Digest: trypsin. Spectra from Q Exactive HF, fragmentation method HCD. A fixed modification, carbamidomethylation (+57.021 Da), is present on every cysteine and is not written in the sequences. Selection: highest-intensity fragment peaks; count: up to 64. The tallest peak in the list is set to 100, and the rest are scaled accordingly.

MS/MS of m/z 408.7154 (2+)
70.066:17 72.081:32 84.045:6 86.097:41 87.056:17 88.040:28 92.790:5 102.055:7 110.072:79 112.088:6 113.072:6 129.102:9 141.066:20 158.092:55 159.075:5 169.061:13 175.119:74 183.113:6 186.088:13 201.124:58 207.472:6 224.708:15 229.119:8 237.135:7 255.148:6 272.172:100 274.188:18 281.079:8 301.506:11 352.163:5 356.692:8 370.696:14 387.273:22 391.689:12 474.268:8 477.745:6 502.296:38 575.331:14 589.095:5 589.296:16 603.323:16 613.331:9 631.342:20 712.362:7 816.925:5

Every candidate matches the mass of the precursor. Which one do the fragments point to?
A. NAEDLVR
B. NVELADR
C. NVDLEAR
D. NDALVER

A, peptide NAEDLVR. Match counts for b and y ions: 6 for A, 2 for B, 1 for C and 1 for D.

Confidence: confident, 99%
Peak annotations: 72.08 (Imm-V) | 84.05 (Imm-E-18) | 86.10 (Imm-L/I) | 87.06 (a1) | 88.04 (Imm-D) | 102.06 (Imm-E) | 112.09 (Imm-R-17) | 158.09 (a2) | 169.06 (b2-17) | 175.12 (y1) | 186.09 (b2) | 274.19 (y2) | 387.27 (y3) | 502.30 (y4) | 613.33 (y5-18) | 631.34 (y5)